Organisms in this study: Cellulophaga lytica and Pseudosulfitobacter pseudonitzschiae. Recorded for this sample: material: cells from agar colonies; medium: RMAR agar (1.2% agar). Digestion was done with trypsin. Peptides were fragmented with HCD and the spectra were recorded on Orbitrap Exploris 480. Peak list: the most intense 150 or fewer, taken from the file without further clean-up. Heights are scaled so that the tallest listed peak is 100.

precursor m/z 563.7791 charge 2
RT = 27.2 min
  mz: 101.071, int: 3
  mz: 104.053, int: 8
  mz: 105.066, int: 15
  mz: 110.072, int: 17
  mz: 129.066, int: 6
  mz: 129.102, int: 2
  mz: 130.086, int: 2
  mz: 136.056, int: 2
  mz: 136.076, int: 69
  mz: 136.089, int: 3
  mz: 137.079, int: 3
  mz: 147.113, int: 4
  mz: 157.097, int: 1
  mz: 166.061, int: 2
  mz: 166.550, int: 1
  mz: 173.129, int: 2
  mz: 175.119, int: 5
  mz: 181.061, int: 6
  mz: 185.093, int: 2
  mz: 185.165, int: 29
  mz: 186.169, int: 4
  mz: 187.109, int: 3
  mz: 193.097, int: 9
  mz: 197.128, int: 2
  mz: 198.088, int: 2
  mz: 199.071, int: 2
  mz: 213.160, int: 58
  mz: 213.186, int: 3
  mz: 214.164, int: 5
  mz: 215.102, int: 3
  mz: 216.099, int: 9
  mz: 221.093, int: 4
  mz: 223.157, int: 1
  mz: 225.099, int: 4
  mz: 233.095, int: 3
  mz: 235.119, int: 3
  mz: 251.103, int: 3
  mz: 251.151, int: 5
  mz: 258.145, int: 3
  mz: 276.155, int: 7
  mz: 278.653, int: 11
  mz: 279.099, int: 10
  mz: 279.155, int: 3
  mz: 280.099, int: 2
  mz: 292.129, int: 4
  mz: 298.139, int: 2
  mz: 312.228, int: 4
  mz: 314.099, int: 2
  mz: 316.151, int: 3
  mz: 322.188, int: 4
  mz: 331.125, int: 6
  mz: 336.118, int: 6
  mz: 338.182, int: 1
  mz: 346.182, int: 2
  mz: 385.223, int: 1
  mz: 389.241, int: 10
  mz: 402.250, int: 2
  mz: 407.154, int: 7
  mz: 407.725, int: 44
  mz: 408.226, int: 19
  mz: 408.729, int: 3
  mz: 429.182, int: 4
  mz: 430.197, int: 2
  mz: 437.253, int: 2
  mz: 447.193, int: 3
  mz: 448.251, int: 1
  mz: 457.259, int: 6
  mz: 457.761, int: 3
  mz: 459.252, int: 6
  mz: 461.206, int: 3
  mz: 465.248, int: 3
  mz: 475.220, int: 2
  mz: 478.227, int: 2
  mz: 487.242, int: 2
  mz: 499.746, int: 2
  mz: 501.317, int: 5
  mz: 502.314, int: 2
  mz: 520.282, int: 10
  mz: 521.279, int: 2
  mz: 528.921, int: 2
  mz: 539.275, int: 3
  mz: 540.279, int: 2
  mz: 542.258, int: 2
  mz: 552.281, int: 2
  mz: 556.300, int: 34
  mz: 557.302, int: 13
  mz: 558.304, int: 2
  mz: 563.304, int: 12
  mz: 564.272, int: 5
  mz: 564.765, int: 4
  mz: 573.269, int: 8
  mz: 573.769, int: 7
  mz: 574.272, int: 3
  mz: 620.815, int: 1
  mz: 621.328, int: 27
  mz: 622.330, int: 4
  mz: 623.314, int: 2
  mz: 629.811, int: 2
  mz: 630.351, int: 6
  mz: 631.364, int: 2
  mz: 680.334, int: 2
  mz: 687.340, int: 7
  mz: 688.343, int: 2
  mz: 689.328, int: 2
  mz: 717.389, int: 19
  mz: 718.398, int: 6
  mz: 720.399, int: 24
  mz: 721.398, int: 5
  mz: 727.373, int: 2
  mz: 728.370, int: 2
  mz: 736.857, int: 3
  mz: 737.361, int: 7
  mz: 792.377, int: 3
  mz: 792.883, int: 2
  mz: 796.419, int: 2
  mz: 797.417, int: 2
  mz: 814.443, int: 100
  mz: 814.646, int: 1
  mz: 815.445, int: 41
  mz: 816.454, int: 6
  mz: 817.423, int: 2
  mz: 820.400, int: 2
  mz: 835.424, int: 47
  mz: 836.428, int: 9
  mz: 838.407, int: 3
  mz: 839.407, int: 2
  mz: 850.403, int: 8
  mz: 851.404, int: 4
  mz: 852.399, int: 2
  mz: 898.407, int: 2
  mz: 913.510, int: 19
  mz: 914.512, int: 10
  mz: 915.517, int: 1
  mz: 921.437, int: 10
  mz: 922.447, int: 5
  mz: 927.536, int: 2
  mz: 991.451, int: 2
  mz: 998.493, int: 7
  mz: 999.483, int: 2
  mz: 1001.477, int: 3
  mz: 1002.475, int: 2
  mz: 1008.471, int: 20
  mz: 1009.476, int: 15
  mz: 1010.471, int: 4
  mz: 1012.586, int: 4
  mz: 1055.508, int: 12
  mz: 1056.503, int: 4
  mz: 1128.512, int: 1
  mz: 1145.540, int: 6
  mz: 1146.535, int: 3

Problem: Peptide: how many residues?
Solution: Length: 10 residues.

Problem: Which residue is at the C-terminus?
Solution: K = lysine.

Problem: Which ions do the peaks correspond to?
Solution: [(147.113, "y1 +K"), (276.155, "y2 +E"), (389.241, "y3 +L"), (520.282, "y4 +M"), (621.328, "y5 +T"), (720.399, "y6 +V"), (835.424, "y7 +D"), (998.493, "y8 +Y"), (499.746, "y8^2"), (1055.508, "y9 +G"), (129.066, "b2 +AG"), (292.129, "b3 +Y"), (407.154, "b4 +D"), (129.102, "y1-H2O"), (130.086, "y1-NH3"), (258.145, "y2-H2O"), (817.423, "y7-H2O"), (101.071, "a2"), (298.139, "int(DVT-H2O)"), (316.151, "int(DVT)"), (336.118, "int(GYD)"), (346.182, "int(TML)"), (447.193, "int(DVTM)"), (475.220, "int(TMLE)"), (104.053, "Imm-M"), (136.076, "Imm-Y"), (137.079, "Imm-Y+i"), (622.330, "y5+i"), (721.398, "y6+i"), (836.428, "y7+i"), (1056.503, "y9+i")]

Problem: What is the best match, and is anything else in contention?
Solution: AGYDVTMLEK
Posterior probability: 0.99
Likely also present: SQDVLHSAYMPHFR (3+, m/z 563.27): y1 175.119, b2 216.099, y2 322.188, b3 331.125, b4 430.197, y4 556.300, b6 680.334, y5 687.340, b8 838.407, y6 850.403, y7 921.437, y8 1008.471